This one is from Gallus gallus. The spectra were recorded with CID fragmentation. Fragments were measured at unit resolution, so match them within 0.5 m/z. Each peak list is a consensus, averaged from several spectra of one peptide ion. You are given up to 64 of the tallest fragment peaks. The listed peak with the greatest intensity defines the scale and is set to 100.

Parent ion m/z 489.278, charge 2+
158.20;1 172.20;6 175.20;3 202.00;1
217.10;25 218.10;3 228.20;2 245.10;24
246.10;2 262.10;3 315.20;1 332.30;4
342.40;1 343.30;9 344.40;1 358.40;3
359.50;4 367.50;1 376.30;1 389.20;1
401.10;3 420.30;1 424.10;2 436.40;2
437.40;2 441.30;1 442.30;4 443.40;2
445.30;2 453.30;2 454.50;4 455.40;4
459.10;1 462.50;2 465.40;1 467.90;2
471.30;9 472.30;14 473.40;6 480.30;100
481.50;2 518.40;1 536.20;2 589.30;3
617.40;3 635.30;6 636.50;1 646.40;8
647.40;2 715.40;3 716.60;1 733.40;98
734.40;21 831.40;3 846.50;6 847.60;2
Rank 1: MLSGFVPVK
Posterior probability: 0.99
PTMs: none
Explained intensity: 77%
Bond coverage: 7 of 8
Protein's organism: Gallus gallus
Matched peaks:
480.30  p-H2O++
733.40  y7
217.10  a2
245.10  b2
734.40  y7 iso1
343.30  y3
646.40  y6
846.50  y8
635.30  b6
442.30  y4
332.30  b3
589.30  y5
617.40  b6-H2O
715.40  y7-H2O
831.40  b8
536.20  b5
647.40  y6 iso1
847.60  y8 iso1
443.40  y4 iso1
716.60  y7-H2O iso1